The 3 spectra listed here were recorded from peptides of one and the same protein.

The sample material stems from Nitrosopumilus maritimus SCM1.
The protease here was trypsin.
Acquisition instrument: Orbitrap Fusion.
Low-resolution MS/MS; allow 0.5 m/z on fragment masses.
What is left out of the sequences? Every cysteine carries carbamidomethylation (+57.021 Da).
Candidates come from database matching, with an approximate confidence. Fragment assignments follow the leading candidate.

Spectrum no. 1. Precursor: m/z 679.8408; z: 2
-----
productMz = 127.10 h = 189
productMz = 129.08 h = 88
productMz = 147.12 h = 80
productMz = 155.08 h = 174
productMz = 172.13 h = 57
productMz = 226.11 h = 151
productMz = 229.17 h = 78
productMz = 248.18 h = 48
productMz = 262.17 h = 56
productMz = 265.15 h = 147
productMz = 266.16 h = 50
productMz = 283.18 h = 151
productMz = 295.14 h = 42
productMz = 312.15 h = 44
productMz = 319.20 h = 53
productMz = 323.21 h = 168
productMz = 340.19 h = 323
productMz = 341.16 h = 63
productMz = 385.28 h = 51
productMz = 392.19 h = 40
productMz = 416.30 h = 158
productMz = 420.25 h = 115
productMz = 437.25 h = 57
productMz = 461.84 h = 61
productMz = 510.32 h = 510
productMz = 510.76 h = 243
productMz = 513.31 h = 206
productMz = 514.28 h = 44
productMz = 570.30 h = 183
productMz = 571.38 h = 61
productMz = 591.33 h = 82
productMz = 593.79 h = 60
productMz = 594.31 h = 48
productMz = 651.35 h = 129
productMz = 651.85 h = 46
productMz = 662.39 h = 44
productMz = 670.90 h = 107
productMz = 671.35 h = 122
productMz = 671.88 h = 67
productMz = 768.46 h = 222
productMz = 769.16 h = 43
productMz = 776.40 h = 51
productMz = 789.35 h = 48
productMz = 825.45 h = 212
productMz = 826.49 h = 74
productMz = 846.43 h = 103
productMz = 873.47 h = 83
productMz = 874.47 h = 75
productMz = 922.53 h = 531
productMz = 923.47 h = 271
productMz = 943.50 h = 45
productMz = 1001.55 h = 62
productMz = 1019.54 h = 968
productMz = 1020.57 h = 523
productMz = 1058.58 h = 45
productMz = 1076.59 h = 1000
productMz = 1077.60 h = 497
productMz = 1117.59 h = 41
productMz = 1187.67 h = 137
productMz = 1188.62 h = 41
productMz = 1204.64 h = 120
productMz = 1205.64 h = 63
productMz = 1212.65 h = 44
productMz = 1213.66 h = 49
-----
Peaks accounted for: a2 = 127.10; y1-H2O = 129.08; y1 = 147.12; b2 = 155.08; y2 = 262.17; b3-H2O = 265.15; b3 = 283.18; a4 = 312.15; y3 = 319.20; b4-NH3 = 323.21; b4 = 340.19; y4 = 416.30; b5-NH3 = 420.25; b5 = 437.25; y10(2+) = 461.84; y11(2+) = 510.32; y5 = 513.31; y5 isotope = 514.28; y6 = 570.30; y6 isotope = 571.38; b7 = 591.33; y14(2+) = 651.35; precursor-H2O(2+) = 670.90; y8 = 768.46; b9 = 789.35; y9 = 825.45; y9 isotope = 826.49; b10 = 846.43; y10 = 922.53; y10 isotope = 923.47; b11 = 943.50; y11-H2O = 1001.55; y11 = 1019.54; y11 isotope = 1020.57; y12-H2O = 1058.58; y12 = 1076.59; y12 isotope = 1077.60; y13-NH3 = 1187.67; y13-NH3 isotope = 1188.62; y13 = 1204.64; y13 isotope = 1205.64; b14 = 1212.65
Top candidate: GPQGPPGPTGPPGDK
Posterior probability: 99%

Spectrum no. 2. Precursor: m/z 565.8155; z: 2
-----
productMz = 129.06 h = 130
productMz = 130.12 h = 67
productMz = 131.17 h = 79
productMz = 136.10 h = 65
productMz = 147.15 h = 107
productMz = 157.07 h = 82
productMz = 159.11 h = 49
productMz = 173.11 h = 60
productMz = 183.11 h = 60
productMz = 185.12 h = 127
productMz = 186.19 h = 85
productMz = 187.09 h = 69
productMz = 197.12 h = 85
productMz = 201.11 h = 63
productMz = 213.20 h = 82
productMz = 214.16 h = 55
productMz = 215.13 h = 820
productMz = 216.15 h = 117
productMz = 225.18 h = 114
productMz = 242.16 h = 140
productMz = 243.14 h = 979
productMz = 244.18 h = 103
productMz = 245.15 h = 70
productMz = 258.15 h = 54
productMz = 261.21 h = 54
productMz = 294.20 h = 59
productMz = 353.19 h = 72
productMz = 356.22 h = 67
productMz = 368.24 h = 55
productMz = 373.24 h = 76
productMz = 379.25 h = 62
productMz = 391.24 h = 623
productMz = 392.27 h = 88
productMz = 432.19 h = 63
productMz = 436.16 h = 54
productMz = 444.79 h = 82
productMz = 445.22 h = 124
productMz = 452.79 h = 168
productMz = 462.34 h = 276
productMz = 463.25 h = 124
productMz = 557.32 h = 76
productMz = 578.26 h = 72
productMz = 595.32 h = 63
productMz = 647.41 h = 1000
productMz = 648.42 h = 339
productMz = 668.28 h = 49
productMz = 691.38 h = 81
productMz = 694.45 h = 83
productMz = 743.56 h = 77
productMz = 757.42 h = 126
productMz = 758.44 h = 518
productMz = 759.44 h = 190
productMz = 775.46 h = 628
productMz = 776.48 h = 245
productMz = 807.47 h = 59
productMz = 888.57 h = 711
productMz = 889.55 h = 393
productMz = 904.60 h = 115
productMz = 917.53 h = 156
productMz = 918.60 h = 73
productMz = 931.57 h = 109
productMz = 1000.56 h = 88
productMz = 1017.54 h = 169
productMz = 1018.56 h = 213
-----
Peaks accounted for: y1-H2O = 129.06; y1 = 147.15; a2 = 215.13; b2-H2O = 225.18; b2 = 243.14; y2 = 294.20; b3 = 356.22; y3-H2O = 373.24; y3 = 391.24; y3 isotope = 392.27; y8(2+) = 444.79; y4 = 462.34; y6 = 647.41; y6 isotope = 648.42; y7-H2O = 757.42; y7-NH3 = 758.44; y7-NH3 isotope = 759.44; y7 = 775.46; y7 isotope = 776.48; y8 = 888.57; y8 isotope = 889.55; y9-NH3 = 1000.56; y9 = 1017.54
Top candidate: LEIQGQAPFK
Posterior probability: 99%

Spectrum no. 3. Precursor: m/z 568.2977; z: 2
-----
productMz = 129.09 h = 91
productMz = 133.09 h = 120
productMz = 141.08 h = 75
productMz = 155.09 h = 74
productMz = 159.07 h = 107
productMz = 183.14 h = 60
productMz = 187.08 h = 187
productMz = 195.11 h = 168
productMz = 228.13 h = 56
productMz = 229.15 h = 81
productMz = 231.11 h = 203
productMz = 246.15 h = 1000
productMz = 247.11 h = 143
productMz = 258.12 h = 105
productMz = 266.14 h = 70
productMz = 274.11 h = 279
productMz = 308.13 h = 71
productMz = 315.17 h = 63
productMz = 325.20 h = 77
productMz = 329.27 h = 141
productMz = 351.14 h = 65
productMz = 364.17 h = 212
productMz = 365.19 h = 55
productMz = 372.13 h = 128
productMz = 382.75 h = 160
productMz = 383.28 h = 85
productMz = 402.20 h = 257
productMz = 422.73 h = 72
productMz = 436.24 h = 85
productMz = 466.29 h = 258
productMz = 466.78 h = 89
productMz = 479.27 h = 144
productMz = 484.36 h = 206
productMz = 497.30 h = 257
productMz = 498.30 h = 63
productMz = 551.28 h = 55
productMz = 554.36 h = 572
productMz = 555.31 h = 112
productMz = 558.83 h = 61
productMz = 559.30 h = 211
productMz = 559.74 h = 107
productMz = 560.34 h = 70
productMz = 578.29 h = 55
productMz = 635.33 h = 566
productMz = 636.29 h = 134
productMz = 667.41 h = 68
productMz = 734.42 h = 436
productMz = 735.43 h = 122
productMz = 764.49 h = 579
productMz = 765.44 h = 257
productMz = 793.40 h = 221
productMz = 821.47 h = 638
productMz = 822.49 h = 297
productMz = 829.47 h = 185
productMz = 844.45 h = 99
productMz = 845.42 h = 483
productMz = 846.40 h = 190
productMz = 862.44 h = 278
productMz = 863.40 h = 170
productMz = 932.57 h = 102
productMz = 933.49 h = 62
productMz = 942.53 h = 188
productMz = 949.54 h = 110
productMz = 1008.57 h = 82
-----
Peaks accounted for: a2 = 159.07; b2 = 187.08; b3 = 315.17; y3 = 329.27; b4 = 372.13; y8(2+) = 382.75; y5-H2O = 479.27; y5 = 497.30; y5 isotope = 498.30; y6 = 554.36; y6 isotope = 555.31; precursor-H2O(2+) = 559.30; y7 = 667.41; y8 = 764.49; y8 isotope = 765.44; y9 = 821.47; y9 isotope = 822.49; y10 = 949.54
Top candidate: GEQGPLGPAGPR
Posterior probability: 99%

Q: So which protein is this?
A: Collagen triple helix repeat (Nmar_0682, A9A489).

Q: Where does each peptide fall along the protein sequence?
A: LEIQGQAPFK (7-16), GPQGPPGPTGPPGDK (158-172), GEQGPLGPAGPR (482-493).

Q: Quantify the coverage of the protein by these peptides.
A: 37 of the 542 residues, or 7%.